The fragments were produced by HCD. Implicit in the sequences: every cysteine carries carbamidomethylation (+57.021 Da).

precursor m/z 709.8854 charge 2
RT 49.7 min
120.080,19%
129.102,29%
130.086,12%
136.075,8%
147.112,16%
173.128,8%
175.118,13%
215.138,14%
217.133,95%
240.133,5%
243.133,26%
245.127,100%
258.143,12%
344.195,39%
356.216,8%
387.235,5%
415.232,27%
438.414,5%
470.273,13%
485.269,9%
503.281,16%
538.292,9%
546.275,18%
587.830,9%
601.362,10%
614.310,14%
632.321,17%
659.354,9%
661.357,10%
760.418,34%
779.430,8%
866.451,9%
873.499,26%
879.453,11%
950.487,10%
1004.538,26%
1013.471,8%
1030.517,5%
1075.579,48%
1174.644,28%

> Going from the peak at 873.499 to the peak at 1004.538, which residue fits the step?
With a residue mass of 131.040, methionine (M) matches the gap of 131.039.

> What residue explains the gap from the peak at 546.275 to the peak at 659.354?
The match is leucine or isoleucine (L/I): gap 113.079, residue mass 113.084.

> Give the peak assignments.
y1 147.11 | y4 503.28 | y5 632.32 | y6 760.42 | y7 873.50 | y8 1004.54 | y9 1075.58 | y9^2 538.29 | y10 1174.64 | y10^2 587.83 | y11^2 661.36 | b2 245.13 | b3 344.20 | b4 415.23 | b5 546.28 | b6 659.35 | y1-H2O 129.10 | y1-NH3 130.09 | y2-H2O 258.14 | y4-H2O 485.27 | y5-H2O 614.31 | a2 217.13 | a4 387.24 | internal LE-CO 215.14 | internal LE 243.13 | immonium F 120.08

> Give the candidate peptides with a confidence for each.
PFVAMIKENLEK
Reliability: 99%

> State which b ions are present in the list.
b2, b3, b4, b5 and b6.

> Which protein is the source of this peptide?
Leucine--tRNA ligase, cytoplasmic (LARS1, Q9P2J5), residues 991 to 1002.

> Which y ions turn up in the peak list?
y1, y4, y5, y6, y7, y8, y9, y10 and y11.